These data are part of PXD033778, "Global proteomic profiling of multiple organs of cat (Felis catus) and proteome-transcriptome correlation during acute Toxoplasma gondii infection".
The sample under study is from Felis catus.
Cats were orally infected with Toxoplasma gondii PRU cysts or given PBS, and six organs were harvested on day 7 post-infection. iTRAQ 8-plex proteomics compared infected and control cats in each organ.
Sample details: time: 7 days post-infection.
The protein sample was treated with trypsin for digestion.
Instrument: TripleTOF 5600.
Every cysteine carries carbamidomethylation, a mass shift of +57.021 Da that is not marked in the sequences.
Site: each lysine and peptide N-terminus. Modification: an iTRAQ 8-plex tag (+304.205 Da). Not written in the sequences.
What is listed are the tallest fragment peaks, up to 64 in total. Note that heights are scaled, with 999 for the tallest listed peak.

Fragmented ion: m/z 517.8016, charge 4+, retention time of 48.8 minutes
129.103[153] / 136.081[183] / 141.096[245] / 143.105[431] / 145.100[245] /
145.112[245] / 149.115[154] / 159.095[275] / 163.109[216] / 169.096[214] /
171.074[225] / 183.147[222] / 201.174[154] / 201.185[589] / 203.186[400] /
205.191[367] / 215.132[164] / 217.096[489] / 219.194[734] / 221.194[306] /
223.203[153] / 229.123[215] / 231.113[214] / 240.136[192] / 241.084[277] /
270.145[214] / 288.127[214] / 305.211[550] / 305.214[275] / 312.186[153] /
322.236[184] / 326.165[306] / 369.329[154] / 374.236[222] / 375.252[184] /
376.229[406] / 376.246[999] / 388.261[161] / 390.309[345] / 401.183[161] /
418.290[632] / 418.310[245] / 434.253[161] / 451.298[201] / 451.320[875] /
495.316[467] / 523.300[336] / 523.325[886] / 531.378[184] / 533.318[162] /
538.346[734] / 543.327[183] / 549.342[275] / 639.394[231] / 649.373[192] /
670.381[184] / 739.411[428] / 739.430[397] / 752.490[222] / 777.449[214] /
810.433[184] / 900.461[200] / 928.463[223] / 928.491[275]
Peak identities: y1 = 451.320, y2 = 538.346, b1 = 418.290, b2 = 549.342, b4 = 777.449, a1 = 390.309, whole tag = 305.214
Proposed peptides:
1) LMVEFPLDPALSK - 90%
PTMs: only the fixed ones | Theoretical neutral mass: 2067.1900 Da | Mass error: -6.1 ppm | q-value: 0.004 | Source protein: RNA helicase (DHX38, A0ABI7WBD8) | Organism: Felis catus | Order not fixed by the main ion series: V3-E4, F5-L11